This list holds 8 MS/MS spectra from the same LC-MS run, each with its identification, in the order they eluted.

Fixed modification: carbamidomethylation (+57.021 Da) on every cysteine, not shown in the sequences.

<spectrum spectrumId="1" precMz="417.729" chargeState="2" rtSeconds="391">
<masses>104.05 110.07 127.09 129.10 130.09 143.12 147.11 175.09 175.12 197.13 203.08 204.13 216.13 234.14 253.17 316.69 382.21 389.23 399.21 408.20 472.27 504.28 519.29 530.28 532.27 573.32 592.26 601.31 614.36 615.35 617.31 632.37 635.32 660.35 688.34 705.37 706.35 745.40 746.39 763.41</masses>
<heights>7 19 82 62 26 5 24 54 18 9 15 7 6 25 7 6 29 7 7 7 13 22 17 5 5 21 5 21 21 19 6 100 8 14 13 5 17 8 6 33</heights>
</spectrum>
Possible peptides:
- AMLRESK (prob. 99%)
Taxon: Homo sapiens; Order not fixed by the main ion series: none
Peaks accounted for: 104.05 is imm(M), 129.10 is y1-H2O, 130.09 is y1-NH3, 147.11 is y1, 175.09 is a2, 203.08 is b2, 216.13 is y2-H2O, 234.14 is y2, 316.69 is y5^2, 382.21 is y6^2, 472.27 is b4, 519.29 is y4, 530.28 is int MLRE, 573.32 is a5, 601.31 is b5, 614.36 is y5-H2O, 615.35 is y5-NH3, 632.37 is y5, 660.35 is a6, 688.34 is b6, 745.40 is y6-H2O, 746.39 is y6-NH3, 763.41 is y6

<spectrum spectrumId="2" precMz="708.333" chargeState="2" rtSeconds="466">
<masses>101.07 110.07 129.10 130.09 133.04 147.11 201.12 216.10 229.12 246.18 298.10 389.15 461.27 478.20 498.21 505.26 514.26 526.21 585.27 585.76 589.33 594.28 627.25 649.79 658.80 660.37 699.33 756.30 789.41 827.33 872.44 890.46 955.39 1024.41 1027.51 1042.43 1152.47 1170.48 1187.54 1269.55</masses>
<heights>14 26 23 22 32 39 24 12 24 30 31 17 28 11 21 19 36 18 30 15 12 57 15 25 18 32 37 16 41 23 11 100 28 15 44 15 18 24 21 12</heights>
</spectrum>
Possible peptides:
- VECHTEAQSQVK (prob. 99%)
Taxon: Homo sapiens; Order not fixed by the main ion series: none
Peaks accounted for: 101.07 is imm(Q), 110.07 is imm(H), 129.10 is y1-H2O, 130.09 is y1-NH3, 133.04 is imm(C(cam)), 147.11 is y1, 201.12 is a2, 216.10 is int QS, 229.12 is b2, 246.18 is y2, 298.10 is int CH, 389.15 is b3, 461.27 is y4, 478.20 is b8^2, 498.21 is a4, 505.26 is y9-H2O^2, 514.26 is y9^2, 526.21 is b4, 585.27 is y10-H2O^2, 585.76 is y10-NH3^2, 589.33 is y5, 594.28 is y10^2, 627.25 is b5, 649.79 is y11-H2O^2, 658.80 is y11^2, 660.37 is y6, 699.33 is parent-H2O^2, 756.30 is b6, 789.41 is y7, 827.33 is b7, 872.44 is y8-H2O, 890.46 is y8, 955.39 is b8, 1024.41 is b9-H2O, 1027.51 is y9, 1042.43 is b9, 1152.47 is b10-H2O, 1170.48 is b10, 1187.54 is y10, 1269.55 is b11

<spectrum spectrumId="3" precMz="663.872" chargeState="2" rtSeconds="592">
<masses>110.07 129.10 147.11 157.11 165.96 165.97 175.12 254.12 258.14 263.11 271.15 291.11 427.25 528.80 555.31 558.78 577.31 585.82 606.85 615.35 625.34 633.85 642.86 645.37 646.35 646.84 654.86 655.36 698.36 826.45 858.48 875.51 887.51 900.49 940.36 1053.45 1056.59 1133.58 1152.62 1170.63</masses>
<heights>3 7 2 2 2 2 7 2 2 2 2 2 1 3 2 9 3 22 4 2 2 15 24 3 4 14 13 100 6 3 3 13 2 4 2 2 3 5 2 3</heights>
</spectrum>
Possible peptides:
- NRRQELLNQR (prob. 99%)
Taxon: Homo sapiens; Order not fixed by the main ion series: E5-Q9
Peaks accounted for: 157.11 is y1-H2O, 175.12 is y1, 254.12 is b2-NH3, 271.15 is b2, 427.25 is b3, 528.80 is y8^2, 555.31 is b4, 606.85 is y9^2, 654.86 is parent-H2O^2, 655.36 is parent-NH3^2, 900.49 is y7, 1056.59 is y8, 1152.62 is b9

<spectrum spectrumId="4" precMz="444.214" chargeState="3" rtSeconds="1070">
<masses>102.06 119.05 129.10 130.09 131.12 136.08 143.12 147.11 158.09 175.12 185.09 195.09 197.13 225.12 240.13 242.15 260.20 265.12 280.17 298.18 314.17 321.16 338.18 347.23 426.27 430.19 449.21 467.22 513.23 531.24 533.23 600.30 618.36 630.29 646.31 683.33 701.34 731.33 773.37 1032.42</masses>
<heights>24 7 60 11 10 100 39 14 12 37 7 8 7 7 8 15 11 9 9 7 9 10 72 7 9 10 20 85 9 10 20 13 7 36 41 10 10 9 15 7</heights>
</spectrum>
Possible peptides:
- GLKEGDTYEYR (prob. 99%)
Taxon: Homo sapiens; Order not fixed by the main ion series: G1-K3, E4-D6
Peaks accounted for: 102.06 is imm(E), 136.08 is imm(Y), 143.12 is a2, 158.09 is y1-NH3, 175.12 is y1, 265.12 is int TY, 321.16 is y2-NH3, 338.18 is y2, 430.19 is int KEGD, 449.21 is y3-H2O, 467.22 is y3, 600.30 is b6, 630.29 is y4, 683.33 is b7-H2O, 701.34 is b7, 731.33 is y5, 1032.42 is y8

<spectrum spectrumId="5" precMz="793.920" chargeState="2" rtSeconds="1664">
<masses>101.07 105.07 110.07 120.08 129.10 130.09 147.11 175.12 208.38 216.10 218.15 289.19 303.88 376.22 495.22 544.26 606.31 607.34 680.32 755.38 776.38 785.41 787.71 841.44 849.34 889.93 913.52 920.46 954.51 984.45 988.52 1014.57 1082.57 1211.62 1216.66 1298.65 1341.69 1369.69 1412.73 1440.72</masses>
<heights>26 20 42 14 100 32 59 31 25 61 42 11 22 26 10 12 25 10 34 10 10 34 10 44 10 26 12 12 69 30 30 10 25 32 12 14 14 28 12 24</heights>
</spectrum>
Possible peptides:
- NRLCPSLIQESAAK (prob. 98%)
Taxon: Homo sapiens; Order not fixed by the main ion series: N1-C4, P5-L7
Peaks accounted for: 101.07 is imm(Q), 129.10 is y1-H2O, 130.09 is y1-NH3, 147.11 is y1, 218.15 is y2, 289.19 is y3, 376.22 is y4, 544.26 is b4, 606.31 is b10^2, 785.41 is parent-NH3^2, 841.44 is b7, 954.51 is b8, 1082.57 is b9, 1211.62 is b10, 1298.65 is b11, 1341.69 is a12, 1369.69 is b12, 1440.72 is b13
Probable second peptide in the scan: EIQTTTGNQQVLVR [z=2] - 175.12 is y1, 913.52 is y8, 1014.57 is y9, 1216.66 is y11, 1412.73 is b13

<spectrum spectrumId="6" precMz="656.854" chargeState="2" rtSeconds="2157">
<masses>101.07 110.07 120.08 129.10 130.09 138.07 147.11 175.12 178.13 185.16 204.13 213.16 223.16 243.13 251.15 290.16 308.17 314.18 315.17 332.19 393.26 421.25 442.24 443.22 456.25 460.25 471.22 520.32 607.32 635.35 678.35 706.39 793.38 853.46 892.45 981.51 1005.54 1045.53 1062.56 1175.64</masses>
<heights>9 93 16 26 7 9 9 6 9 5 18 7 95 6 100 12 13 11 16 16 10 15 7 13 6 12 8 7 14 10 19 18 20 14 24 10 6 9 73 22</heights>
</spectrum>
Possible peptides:
- HLGIVDAFQQGK (prob. 99%)
Taxon: Homo sapiens; Order not fixed by the main ion series: none
Peaks accounted for: 101.07 is imm(Q), 110.07 is imm(H), 120.08 is imm(F), 129.10 is y1-H2O, 130.09 is y1-NH3, 147.11 is y1, 185.16 is int IV-CO, 204.13 is y2, 213.16 is int IV, 223.16 is a2, 251.15 is b2, 290.16 is b3-H2O, 308.17 is b3, 314.18 is y3-H2O, 315.17 is y3-NH3, 332.19 is y3, 393.26 is a4, 421.25 is b4, 442.24 is y4-H2O, 443.22 is y4-NH3, 460.25 is y4, 520.32 is b5, 607.32 is y5, 635.35 is b6, 678.35 is y6, 706.39 is b7, 793.38 is y7, 853.46 is b8, 892.45 is y8, 981.51 is b9, 1005.54 is y9, 1045.53 is y10-NH3, 1062.56 is y10, 1175.64 is y11

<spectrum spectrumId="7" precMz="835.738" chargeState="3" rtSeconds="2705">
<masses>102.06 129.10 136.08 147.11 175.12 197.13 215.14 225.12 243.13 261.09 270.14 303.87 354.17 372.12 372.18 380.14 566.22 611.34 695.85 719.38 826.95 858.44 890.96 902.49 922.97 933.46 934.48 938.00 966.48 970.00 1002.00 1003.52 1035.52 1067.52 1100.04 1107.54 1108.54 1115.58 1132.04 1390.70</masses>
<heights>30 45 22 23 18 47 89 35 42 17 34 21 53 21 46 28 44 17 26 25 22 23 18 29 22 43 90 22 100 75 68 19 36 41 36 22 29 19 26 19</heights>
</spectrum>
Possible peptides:
- EIEMASEERPPAQALEIM(ox)M(ox)GLK (prob. 90%)
Taxon: Homo sapiens; Order not fixed by the main ion series: E1-I2, A5-S6, E8-L21
Peaks accounted for: 102.06 is a1, 129.10 is y1-H2O, 147.11 is y1, 215.14 is a2, 225.12 is b2-H2O, 243.13 is b2, 261.09 is int EM, 354.17 is b3-H2O, 372.18 is b3, 858.44 is y15^2, 890.96 is y16-CH4SO^2, 922.97 is y16^2, 970.00 is y18-CH4SO^2, 1002.00 is y18^2, 1035.52 is y19-CH4SO^2, 1067.52 is y19^2, 1100.04 is y20-CH4SO^2, 1132.04 is y20^2

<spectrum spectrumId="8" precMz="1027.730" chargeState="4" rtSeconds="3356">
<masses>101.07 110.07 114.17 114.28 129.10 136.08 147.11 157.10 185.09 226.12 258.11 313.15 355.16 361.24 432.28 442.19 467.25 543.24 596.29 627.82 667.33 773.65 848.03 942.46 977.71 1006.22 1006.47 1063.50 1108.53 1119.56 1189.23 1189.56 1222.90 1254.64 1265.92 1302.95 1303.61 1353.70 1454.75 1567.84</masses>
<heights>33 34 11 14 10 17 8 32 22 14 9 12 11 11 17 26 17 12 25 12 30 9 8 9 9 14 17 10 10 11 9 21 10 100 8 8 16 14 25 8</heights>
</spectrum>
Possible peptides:
- SPQETYDVYCYVDHLDGDVFHLTVPSKFTFEEAAK (prob. 90%)
Taxon: Homo sapiens; Order not fixed by the main ion series: S1-P2, Y6-V8, Y9-L15, D16-H21, P25-K27, F28-A34
Peaks accounted for: 101.07 is imm(Q), 110.07 is imm(H), 129.10 is y1-H2O, 136.08 is imm(Y), 147.11 is y1, 157.10 is a2, 185.09 is b2, 226.12 is int PQ, 258.11 is int QE, 313.15 is b3, 355.16 is int PQE, 442.19 is b4, 543.24 is b5, 627.82 is y11^2, 942.46 is y8, 1063.50 is y27^3, 1119.56 is y20^2, 1189.23 is y30^3, 1189.56 is y30^3 M+1, 1222.90 is y31^3, 1254.64 is y11, 1265.92 is y32^3, 1353.70 is y12, 1454.75 is y13, 1567.84 is y14

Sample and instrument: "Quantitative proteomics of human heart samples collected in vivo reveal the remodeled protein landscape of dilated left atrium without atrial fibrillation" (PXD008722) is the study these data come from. The sample was prepared from Homo sapiens. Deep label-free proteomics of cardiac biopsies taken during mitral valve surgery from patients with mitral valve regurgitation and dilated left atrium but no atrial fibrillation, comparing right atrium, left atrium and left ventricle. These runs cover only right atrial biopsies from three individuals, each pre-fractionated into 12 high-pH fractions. Digestion was done with trypsin. These are HCD spectra acquired on Q Exactive.